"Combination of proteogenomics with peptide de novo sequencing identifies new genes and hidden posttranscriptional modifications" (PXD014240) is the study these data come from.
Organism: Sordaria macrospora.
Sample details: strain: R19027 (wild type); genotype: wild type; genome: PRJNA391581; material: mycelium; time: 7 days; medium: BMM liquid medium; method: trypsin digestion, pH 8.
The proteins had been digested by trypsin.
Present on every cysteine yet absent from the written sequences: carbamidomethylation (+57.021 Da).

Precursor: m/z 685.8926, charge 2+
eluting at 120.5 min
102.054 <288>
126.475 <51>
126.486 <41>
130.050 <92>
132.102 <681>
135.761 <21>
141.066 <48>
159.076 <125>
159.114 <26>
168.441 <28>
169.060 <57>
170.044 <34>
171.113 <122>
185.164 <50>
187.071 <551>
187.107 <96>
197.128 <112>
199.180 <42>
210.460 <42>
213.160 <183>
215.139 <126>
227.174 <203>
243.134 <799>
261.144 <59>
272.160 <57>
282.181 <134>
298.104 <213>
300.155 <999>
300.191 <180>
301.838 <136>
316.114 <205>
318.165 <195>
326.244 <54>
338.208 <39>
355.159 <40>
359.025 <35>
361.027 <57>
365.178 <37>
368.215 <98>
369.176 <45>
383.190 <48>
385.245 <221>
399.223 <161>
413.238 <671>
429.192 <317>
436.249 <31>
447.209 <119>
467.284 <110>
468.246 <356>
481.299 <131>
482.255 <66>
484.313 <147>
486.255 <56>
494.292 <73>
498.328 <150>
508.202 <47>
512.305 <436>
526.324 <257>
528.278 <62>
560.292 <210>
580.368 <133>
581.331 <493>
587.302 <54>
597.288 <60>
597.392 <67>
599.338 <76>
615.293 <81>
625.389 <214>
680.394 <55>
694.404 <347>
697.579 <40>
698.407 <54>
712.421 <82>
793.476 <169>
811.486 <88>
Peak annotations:
132.102: y1
261.144: y2
318.165: y3
447.209: y4
560.292: y5
171.113: b2
300.155: b3
413.238: b4
526.324: b5
625.389: b6
712.421: b7
811.486: b8
243.134: y2-H2O
429.192: y4-H2O
694.404: b7-H2O
793.476: b8-H2O
272.160: a3
385.245: a4
498.328: a5
159.076: internal-GE-CO
159.114: internal-VS-CO
169.060: internal-GE-H2O
185.164: internal-LV-CO
187.071: internal-GE
187.107: internal-VS
199.180: internal-IL-CO
213.160: internal-LV
227.174: internal-IL
282.181: internal-LVS-H2O
298.104: internal-EGE-H2O
300.191: internal-LVS
316.114: internal-EGE
326.244: internal-ILV
399.223: internal-VLEG
102.054: immonium E
Sequences that fit: {"LGEILVSVLEGEI": "very strong"}
Mods: none | Molecular formula: C62H107N13O21 | Calculated mass: 1369.7704 Da | Matched intensity: 69% | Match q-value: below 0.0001 | Precursor neutral mass: 1369.771 Da | Stretches of unproven order: L1-G2